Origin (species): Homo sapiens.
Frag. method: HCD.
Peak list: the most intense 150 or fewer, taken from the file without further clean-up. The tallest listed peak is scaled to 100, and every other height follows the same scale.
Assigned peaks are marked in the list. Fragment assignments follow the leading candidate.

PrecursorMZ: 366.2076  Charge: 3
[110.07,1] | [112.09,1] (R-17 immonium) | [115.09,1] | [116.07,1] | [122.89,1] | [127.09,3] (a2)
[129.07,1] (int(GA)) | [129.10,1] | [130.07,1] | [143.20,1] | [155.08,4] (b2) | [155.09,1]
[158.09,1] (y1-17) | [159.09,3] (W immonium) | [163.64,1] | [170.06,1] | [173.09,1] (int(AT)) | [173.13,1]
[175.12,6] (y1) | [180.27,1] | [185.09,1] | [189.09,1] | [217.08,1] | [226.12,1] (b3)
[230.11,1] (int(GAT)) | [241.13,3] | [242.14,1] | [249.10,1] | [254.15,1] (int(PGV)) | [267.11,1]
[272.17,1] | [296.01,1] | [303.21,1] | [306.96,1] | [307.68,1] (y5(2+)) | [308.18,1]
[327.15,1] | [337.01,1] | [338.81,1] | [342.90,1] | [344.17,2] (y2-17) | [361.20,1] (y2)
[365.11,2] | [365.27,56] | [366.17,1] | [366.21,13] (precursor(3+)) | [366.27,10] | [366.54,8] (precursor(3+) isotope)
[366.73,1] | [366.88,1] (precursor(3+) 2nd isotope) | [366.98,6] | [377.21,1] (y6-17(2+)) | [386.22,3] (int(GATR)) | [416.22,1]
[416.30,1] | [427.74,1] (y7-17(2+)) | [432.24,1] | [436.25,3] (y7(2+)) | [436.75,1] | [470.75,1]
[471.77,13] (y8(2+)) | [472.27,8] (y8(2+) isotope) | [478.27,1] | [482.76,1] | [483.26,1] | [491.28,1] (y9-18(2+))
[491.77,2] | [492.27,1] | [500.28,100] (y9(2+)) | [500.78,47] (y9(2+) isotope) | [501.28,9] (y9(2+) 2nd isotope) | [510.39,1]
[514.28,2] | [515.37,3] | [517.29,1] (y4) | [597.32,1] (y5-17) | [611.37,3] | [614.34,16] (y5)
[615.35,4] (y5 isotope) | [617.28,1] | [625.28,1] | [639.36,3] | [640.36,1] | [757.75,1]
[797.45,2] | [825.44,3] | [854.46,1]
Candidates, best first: {"PGATRPGVWR": "99%"}
Modifications: none | Mass error: +6.6 ppm | Matched intensity: 67% | Cleavages seen: 7 of 9 | Source protein: Protein KRBA1 (KRBA1, A5PL33) | Protein positions: 590-599 | Protein's organism: Homo sapiens | Order taken from the database: T4-R5, G7-V8